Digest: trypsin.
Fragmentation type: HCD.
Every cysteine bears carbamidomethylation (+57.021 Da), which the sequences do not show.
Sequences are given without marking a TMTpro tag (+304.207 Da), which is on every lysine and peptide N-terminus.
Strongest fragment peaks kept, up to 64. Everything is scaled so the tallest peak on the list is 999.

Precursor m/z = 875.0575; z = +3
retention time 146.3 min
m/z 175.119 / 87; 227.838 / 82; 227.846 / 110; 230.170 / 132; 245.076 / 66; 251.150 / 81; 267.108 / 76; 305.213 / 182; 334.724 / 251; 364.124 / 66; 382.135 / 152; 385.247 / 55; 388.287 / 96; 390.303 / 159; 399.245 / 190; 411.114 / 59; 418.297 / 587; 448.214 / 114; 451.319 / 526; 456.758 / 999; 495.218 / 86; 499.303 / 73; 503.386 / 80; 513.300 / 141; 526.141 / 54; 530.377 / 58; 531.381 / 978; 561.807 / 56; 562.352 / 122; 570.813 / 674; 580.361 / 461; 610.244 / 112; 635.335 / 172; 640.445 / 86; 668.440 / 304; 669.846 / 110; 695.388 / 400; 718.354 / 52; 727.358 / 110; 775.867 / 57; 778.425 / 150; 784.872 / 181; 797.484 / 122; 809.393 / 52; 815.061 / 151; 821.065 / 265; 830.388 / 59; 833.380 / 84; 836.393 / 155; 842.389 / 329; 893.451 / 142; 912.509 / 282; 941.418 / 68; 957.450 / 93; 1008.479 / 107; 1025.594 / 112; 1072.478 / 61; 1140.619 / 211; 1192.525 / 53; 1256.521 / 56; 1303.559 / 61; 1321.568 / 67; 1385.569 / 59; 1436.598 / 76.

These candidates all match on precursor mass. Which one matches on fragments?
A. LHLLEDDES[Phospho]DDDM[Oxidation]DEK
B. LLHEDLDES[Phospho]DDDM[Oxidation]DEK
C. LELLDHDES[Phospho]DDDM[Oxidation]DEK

The answer is B. b and y ions that find a matching peak: 13 for A, 18 for B and 11 for C.

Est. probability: 99%
Ion assignments:
y(1) +K 451.319
y(2) +E 580.361
y(3) +D 695.388
y(5) +DM[Oxidation] 957.450
y(6) +D 1072.478
b(1) +L 418.297
b(2) +L 531.381
b(3) +H 668.440
b(3)²⁺ 334.724
b(4) +E 797.484
b(4)²⁺ 399.245
b(5) +D 912.509
b(5)²⁺ 456.758
b(6) +L 1025.594
b(6)²⁺ 513.300
b(7) +D 1140.619
b(7)²⁺ 570.813
b(8)²⁺ +E 635.335
y(2)-H2O 562.352
y(4)-CH4SO 778.425
y(5)-CH4SO 893.451
y(6)-CH4SO 1008.479
y(8)-H3PO4 1256.521
y(9)-H3PO4 1385.569
b(7)-H2O²⁺ 561.807
b(9)-H3PO4²⁺ 669.846
b(10)-H3PO4²⁺ 727.358
b(11)-H3PO4²⁺ 784.872
a(1) 390.303
a(2) 503.386
a(3) 640.445
internal ED 245.076
internal LH 251.150
internal HE 267.108
internal HED-H2O 364.124
internal HED 382.135
internal LHED 495.218
intact tag 305.213